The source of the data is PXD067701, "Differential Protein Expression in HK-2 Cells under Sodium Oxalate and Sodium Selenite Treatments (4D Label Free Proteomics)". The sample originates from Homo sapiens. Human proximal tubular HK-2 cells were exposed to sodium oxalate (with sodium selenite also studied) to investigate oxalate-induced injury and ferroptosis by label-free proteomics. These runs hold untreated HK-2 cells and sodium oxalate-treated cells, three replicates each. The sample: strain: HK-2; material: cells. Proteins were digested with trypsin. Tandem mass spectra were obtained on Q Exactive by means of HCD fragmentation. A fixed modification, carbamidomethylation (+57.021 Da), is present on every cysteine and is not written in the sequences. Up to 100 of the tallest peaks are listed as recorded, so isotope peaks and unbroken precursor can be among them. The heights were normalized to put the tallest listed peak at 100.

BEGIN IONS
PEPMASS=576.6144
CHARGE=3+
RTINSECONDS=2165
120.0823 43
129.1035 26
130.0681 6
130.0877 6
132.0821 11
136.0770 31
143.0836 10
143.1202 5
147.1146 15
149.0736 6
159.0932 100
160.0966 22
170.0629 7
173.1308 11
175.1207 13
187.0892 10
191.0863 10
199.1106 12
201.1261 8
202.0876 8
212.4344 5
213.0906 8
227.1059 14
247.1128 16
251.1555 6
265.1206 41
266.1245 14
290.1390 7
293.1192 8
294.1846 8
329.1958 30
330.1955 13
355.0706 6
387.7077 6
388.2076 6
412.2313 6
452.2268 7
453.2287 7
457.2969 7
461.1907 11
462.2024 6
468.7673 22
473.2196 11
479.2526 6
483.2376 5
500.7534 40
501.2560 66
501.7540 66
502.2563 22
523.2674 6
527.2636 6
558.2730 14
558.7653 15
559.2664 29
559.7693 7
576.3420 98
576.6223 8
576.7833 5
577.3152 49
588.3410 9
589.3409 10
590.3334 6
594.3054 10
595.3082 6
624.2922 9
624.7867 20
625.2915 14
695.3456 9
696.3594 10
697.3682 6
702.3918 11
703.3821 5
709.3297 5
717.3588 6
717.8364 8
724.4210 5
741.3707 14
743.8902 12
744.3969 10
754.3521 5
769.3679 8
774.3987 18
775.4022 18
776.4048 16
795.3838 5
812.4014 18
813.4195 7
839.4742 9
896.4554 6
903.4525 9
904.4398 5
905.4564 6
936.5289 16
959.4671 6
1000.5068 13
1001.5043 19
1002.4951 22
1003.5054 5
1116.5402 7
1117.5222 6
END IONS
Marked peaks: F immonium (120.08), y1-H2O (129.10), y1-NH3 (130.09), y1 (147.11), y2 (294.18), b10-H2O++ (558.77), b10-NH3++ (559.27), b10-NH3++ 13C (559.77), y5 (594.31), y5 13C (595.31), b11++ (624.79), b11++ 13C (625.29), b13++ (717.84), y6 (741.37), y13-H2O++ (769.37), y7-NH3 (795.38), y7 (812.40), y8 (959.47), b10-H2O (1116.54), b10-NH3 (1117.52)
Putative IDs:
1) DGKPENQFAFNGEFK - high, 90%
Mods: none
Molecular formula: C78H110N20O25
Mass error: +15.2 ppm
Intensity explained: 18%
Bonds covered: 7 of 14
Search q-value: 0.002
Protein's organism: Homo sapiens
Observed mass: 1726.821 Da
Cleavage: one end was not made by the enzyme
Order taken from the database: D1-Q7, G12-E13